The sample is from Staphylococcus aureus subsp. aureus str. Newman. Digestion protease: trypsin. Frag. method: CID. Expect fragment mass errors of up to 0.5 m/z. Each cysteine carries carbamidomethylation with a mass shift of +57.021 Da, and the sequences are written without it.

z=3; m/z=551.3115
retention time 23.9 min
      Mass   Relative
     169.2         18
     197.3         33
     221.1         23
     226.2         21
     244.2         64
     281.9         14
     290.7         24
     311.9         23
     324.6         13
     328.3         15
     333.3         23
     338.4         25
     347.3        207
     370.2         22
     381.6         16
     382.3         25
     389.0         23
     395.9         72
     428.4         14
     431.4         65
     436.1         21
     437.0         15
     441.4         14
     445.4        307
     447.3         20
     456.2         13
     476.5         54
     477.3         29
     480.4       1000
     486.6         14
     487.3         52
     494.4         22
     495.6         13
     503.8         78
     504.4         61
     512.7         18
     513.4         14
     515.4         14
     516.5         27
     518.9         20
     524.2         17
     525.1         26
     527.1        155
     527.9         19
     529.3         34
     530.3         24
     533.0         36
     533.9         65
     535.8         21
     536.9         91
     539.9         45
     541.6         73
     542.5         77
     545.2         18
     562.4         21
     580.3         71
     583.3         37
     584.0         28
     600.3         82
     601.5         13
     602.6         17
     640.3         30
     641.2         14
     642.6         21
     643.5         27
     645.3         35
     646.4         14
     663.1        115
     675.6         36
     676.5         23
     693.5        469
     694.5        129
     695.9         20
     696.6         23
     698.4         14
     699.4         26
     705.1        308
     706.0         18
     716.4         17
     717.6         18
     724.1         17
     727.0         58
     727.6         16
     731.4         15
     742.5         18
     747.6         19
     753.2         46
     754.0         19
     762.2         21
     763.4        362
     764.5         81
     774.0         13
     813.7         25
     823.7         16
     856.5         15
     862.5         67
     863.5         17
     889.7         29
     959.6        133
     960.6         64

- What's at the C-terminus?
  Lysine (K)

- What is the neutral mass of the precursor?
  Neutral mass: 1650.913 Da; formula: (m/z − 1.00728) × 3.

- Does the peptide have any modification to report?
  No modifications to list.

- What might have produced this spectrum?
  * AKKHDIPVYINEPK [99%]

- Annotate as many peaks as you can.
  226.2: y2-H2O; 244.2: y2; 347.3: b6²⁺; 445.4: b8²⁺; 447.3: b4-H2O; 480.4: y8²⁺; 487.3: y4; 527.1: b9²⁺; 536.9: y9²⁺; 562.4: b5-H2O; 580.3: b5; 600.3: y5; 601.5: y5 13C; 640.3: b11²⁺; 663.1: y11²⁺; 693.5: b6; 694.5: b6 13C; 705.1: b12²⁺; 727.0: y12²⁺; 763.4: y6; 764.5: y6 13C; 862.5: y7; 863.5: y7 13C; 889.7: b8; 959.6: y8; 960.6: y8 13C

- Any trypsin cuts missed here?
  2 in total, after K2 and K3.